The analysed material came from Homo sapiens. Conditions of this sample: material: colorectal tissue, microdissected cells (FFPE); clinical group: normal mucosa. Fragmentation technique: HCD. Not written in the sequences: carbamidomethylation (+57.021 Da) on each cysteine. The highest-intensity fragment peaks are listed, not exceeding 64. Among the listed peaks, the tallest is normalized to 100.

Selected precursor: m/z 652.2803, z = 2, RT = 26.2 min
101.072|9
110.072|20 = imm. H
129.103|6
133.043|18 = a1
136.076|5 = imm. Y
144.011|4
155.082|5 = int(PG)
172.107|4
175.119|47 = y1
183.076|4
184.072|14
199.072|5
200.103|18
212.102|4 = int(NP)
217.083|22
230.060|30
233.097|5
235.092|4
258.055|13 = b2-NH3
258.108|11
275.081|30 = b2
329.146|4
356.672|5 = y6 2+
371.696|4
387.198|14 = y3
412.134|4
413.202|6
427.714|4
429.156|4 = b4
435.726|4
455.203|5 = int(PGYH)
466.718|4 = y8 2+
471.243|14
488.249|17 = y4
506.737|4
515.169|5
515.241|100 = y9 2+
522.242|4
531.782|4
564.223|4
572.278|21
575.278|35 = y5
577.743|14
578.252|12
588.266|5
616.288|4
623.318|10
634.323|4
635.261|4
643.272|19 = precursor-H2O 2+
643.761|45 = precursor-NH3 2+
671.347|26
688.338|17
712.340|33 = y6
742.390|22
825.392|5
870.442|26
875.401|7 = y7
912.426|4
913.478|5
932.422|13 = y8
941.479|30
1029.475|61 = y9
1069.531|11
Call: CNPGYHSTPDR
ID confidence: 99%
Formula: C53H78N18O19S
Intensity explained: 55%
Backbone bonds with an ion: 8 of 10
Protein: Fibrillin-1 (FBN1, P35555)
Location: 1182-1192
Neutral mass: 1302.546 Da